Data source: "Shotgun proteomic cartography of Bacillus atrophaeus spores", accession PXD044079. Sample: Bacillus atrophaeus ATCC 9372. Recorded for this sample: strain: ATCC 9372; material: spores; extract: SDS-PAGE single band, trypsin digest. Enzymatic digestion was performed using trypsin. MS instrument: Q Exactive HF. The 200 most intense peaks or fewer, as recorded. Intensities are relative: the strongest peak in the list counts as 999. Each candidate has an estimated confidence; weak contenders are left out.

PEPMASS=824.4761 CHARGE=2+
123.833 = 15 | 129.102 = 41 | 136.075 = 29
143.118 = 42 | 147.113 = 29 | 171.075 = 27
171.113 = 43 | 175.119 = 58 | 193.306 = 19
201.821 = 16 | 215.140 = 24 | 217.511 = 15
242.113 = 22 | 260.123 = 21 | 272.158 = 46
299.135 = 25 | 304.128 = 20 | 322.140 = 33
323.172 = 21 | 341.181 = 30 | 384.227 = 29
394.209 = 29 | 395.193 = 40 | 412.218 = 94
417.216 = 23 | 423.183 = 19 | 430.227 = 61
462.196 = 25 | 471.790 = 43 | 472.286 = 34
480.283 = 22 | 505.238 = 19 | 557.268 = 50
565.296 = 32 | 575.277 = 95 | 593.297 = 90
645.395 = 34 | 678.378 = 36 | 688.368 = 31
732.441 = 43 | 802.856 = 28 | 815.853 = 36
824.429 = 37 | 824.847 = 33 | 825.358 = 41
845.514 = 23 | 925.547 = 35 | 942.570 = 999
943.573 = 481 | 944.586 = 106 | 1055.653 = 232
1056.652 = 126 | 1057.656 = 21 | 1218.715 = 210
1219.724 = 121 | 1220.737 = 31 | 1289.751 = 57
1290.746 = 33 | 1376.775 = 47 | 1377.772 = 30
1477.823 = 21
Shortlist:
1. GITSAYLPLSATAVKR, 99%
Mods: none
Formula: C74H126N20O22
Monoisotopic mass: 1646.9356 Da
Matched intensity: 81%
Cleavages seen: 10 of 15
From protein: Aminotransferase (BATR1942_02230, A0ABM5LUG0)
Residues: 277-292
Organism: Bacillus atrophaeus
Stretches of unproven order: G1-I2, A11-K15
Peak labels: 175.119 (y1); 645.395 (y6); 732.441 (y7); 845.514 (y8); 942.570 (y9); 471.790 (y9(2+)); 1055.653 (y10); 1218.715 (y11); 1289.751 (y12); 1376.775 (y13); 1477.823 (y14); 171.113 (b2); 272.158 (b3); 430.227 (b5); 593.297 (b6); 925.547 (y9-NH3); 341.181 (b4-H2O); 412.218 (b5-H2O); 575.277 (b6-H2O); 688.368 (b7-H2O); 143.118 (a2); 565.296 (a6); 215.140 (int. IT); 242.113 (int. TSA-H2O); 260.123 (int. TSA); 304.128 (int. SAY-H2O); 322.140 (int. SAY); 423.183 (int. TSAY); 136.075 (imm(Y)); 943.573 (y9 13C); 1056.652 (y10 13C); 1057.656 (y10 13C2); 1219.724 (y11 13C); 1220.737 (y11 13C2); 1290.746 (y12 13C); 1377.772 (y13 13C)